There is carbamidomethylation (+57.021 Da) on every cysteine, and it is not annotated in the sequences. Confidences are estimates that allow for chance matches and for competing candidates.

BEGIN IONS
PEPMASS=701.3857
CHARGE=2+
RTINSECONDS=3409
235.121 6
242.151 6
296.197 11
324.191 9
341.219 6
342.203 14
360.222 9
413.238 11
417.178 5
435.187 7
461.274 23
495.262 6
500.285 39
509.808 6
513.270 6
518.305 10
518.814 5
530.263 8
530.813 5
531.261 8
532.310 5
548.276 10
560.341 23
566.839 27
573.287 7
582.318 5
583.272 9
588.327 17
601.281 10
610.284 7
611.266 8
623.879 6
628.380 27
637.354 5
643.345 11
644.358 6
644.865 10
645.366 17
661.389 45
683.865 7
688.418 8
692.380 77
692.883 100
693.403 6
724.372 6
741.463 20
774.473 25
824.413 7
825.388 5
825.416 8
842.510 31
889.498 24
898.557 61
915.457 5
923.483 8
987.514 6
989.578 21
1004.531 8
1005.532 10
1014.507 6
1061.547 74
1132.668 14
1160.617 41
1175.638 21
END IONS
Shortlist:
#1 QLVGDDLTVTNVK (confident)
Elemental formula: C60H104N16O22
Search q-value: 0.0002
Observed mass: 1400.757 Da
Termini: one end was not made by the enzyme
Assigned peaks: 692.883 precursor-18^2+ M+1 | 692.380 precursor-18^2+ | 1061.547 y10 | 661.389 y6 | 1160.617 y11 | 774.473 y7 | 889.498 y8 | 461.274 y4 | 560.341 y5 | 1005.532 y9 M+1 | 324.191 b3-17 | 360.222 y3 | 611.266 b6-17 | 1004.531 y9 | 923.483 b9-18 | 824.413 b8-18 | 610.284 b6-18 | 341.219 b3 | 242.151 b2 | 513.270 b5 | 495.262 b5-18 | 644.358 y6-17 | 637.354 y12^2+

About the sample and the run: The sample originates from Adineta vaga. Sample details: material: whole animal soluble protein extract. The proteins underwent trypsin digestion. Instrument used: timsTOF Pro.